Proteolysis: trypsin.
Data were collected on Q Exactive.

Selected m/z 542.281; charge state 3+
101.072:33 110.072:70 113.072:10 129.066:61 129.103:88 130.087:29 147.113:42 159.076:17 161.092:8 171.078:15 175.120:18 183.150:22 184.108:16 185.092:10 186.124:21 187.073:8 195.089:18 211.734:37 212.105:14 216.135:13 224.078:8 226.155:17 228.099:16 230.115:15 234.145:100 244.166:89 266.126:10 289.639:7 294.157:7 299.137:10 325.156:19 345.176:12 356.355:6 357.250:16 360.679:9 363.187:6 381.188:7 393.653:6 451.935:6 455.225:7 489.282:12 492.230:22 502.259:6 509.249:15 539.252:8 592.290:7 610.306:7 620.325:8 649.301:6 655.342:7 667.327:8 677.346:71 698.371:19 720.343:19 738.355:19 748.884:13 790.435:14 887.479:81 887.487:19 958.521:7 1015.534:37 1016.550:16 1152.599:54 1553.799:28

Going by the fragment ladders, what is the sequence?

The precursor m/z of 542.281 at charge 3+ translates to a neutral mass of 1623.821 Da.

The y-ion series, read from the C-terminus, with a start of 19.018 (water plus a proton):
y1 147.113: +128.095 = K
y2 234.145: +87.032 = S
y3 363.187: +129.042 = E
y4 492.230: +129.043 = E
y5 620.325: +128.095 = K
y6 677.346: +57.021 = G
y7 790.435: +113.089 = L/I
y8 887.487: +97.052 = P
y9 958.521: +71.034 = A
y10 1015.534: +57.013 = G
y11 1152.599: +137.065 = H
y ion 1553.799: +401.200 = a gap of unknown composition
Last y -> MH+ (whole peptide): 71.03 = A

We read the b series from the N-terminus, starting from a proton (1.007):
b ion 129.066: +128.059 = a gap (could be Q, or A + G, in either order)
b ion 230.115: +101.049 = T
b ion 610.306: +380.191 = a gap of unknown composition
b ion 667.327: +57.021 = G
b ion 738.355: +71.028 = A

From b 129.066, y 1553.799 and the neutral mass: 57.03 = G
From b 230.115, y 1152.599 and the neutral mass: 243.12 = a gap (could be D + K, or R + S, in either order)

What the steps support is AGT<243.12>HGAPLGKEESK; they leave the rest open. Any L could be I.

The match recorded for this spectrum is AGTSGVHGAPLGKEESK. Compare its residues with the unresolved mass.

243.12 = SGV (calculated 243.122)
Its calculated mass is 1623.822 Da, and the precursor gives 1623.821.

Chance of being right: 0.99
Ion assignments: a_2 101.072 | imm H 110.072 | b_2 129.066 | y_1-H2O 129.103 | y_1-NH3 130.087 | y_1 147.113 | int GT 159.076 | int GK 186.124 | int HG 195.089 | b_3-H2O 212.105 | y_2-H2O 216.135 | b_3 230.115 | y_2 234.145 | int HGA 266.126 | int GVH 294.157 | b_4-H2O 299.137 | b_8-H2O^2 325.156 | y_3-H2O 345.176 | b_9-H2O^2 360.679 | y_3 363.187 | int SGVH 381.188 | b_6-H2O 455.225 | y_4 492.230 | b_7-H2O 592.290 | b_7 610.306 | y_5 620.325 | b_8-H2O 649.301 | b_8 667.327 | y_6 677.346 | y_14^2 698.371 | b_9-H2O 720.343 | b_9 738.355 | y_15^2 748.884 | y_7 790.435 | y_8 887.487 | y_9 958.521 | y_10 1015.534 | y_11 1152.599 | y_16 1553.799